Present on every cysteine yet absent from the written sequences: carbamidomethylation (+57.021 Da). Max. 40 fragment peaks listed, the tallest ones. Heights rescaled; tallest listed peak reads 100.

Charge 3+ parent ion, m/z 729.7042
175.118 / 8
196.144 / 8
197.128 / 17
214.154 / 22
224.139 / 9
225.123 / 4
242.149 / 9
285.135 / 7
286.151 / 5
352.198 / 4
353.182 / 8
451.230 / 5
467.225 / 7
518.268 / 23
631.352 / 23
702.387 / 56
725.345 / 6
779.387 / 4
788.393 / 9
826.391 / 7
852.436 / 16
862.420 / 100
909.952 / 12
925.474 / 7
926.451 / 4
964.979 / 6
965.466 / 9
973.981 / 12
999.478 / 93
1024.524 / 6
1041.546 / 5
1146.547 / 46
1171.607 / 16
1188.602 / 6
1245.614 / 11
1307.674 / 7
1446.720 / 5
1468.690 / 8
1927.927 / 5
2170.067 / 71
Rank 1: QLQDKETVVFHCALSQQR (confident)
Modified residues: only the fixed ones | Chemical formula: C93H151N29O30S | Matched intensity: 72% | Backbone bonds with an ion: 9 of 17 | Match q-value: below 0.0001 | Protein match: Rhodanese domain-containing protein (SMACR_00776, A0A8S9A3G7) | Location: 82-99 | Species: Sordaria macrospora | Precursor neutral mass: 2186.091 Da | Residues the ladder does not order: Q1-L2, Q3-V8, S15-Q17
Ion assignments: y1 at 175.118, a2 at 214.154, b2-H2O at 224.139, b2-NH3 at 225.123, b2 at 242.149, internal FH at 285.135, y2-NH3 at 286.151, b3-H2O at 352.198, b3-NH3 at 353.182, b4-H2O at 467.225, y4 at 518.268, y5 at 631.352, y6 at 702.387, b6-NH3 at 725.345, b7-NH3 at 826.391, y7 at 862.420, y8 at 999.478, b9-NH3 at 1024.524, b9 at 1041.546, y9 at 1146.547, b10-NH3 at 1171.607, y10 at 1245.614, b11-H2O at 1307.674, b12-NH3 at 1468.690, y16-H2O at 1927.927

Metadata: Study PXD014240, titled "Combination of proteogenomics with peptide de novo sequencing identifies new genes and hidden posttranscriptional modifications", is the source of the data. In terms of species, the sample is from Sordaria macrospora. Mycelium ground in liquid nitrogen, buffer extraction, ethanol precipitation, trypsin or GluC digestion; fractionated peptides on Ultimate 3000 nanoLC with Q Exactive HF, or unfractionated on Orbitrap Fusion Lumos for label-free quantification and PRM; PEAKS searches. Recorded for this sample: strain: R19027 (wild type); genotype: wild type; genome: PRJNA391581; material: mycelium; time: 7 days; medium: BMM liquid medium; method: trypsin digestion, pH 8. The digest was prepared with trypsin.